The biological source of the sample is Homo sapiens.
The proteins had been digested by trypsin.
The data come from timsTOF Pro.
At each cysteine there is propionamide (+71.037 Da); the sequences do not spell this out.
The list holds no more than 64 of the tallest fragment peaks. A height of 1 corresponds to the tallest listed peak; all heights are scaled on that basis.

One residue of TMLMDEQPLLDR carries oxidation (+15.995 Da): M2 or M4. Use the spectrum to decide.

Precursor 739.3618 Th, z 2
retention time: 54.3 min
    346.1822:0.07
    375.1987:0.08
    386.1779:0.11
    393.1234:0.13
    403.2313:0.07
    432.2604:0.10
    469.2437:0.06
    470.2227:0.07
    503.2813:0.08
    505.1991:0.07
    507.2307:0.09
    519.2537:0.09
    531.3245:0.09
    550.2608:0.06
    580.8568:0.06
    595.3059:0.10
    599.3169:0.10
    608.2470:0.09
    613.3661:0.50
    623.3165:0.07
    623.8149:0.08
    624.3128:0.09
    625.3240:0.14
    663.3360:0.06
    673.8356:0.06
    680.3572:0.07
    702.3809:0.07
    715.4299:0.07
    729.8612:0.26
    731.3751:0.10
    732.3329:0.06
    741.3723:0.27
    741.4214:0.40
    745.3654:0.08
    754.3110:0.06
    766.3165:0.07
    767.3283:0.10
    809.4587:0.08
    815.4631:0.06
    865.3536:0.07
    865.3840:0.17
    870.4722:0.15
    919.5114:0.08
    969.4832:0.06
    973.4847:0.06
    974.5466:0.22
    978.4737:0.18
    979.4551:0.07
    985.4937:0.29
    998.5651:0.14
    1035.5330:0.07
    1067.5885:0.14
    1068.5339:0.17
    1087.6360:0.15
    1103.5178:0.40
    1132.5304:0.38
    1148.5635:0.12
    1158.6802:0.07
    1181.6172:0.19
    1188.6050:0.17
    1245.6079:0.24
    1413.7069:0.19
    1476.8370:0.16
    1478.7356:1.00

It is M4, and not M2, that fits y10(2+) at 623.3165, y9 at 1132.5304 and y10 at 1245.6079. Assigned site M4: TMLM[+15.9949]DEQPLLDR.

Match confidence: 99%
Fragment assignments: 346.1822 is b3, 403.2313 is y3, 505.1991 is internal-LM[+15.9949]DE, 608.2470 is b5, 613.3661 is y5, 623.3165 is y10(2+), 623.8149 is y10(2+) 13C, 624.3128 is y10(2+) 13C2, 741.4214 is y6, 865.3536 is b7, 870.4722 is y7, 985.4937 is y8, 1068.5339 is y9-CH4SO, 1132.5304 is y9, 1181.6172 is y10-CH4SO, 1245.6079 is y10